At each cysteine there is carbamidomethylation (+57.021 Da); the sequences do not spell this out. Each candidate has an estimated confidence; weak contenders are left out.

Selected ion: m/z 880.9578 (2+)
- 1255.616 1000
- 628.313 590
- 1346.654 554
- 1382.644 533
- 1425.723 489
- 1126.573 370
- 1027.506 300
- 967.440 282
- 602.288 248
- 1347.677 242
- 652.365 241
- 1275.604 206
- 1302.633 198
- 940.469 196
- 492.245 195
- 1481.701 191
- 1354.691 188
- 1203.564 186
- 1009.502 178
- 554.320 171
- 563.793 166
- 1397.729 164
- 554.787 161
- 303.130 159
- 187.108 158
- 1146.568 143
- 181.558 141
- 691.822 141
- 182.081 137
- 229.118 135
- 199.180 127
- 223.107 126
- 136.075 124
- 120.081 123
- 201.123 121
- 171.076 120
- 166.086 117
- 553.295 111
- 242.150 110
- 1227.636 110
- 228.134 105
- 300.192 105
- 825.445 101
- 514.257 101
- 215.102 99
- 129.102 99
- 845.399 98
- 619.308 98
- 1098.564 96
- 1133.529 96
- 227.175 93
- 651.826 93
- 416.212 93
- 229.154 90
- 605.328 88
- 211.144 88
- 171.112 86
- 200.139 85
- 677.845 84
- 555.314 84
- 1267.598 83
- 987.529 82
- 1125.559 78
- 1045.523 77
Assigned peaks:
166.086: y1 +F
223.107: y2 +G
227.175: b2 +LL
825.445: b7
940.469: b8 +D
1027.506: b9 +S
514.257: b9^2
1126.573: b10 +V
563.793: b10^2
1255.616: b11 +E
628.313: b11^2
1354.691: b12 +V
677.845: b12^2
1425.723: b13 +A
1009.502: b9-H2O
554.787: b10-H2O^2
619.308: b11-H2O^2
199.180: a2
1397.729: a13
171.112: int VA
187.108: int SV
201.123: int VE-CO
229.118: int VE
242.150: int AIG
120.081: F immonium
Shortlist:
1) LLERPTDDSVEVAIGF (0.99)
Chemical formula: C78H125N19O27; Matched intensity: 47%; Cleavages seen: 10 of 15; From protein: Pre-mRNA-splicing factor CWC22 homolog (CWC22, Q9HCG8); Location: 281-296; Species: Homo sapiens; Stretches of unproven order: E3-D7

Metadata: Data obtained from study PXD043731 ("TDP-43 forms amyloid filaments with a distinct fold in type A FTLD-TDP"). The sample comes from Homo sapiens. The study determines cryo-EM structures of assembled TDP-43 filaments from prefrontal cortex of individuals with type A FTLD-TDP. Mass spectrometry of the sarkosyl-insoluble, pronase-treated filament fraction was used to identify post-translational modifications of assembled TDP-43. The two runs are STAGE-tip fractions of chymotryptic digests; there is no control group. Peptides were produced with chymotrypsin as the protease. MS2 spectra: HCD, acquired on Orbitrap Eclipse.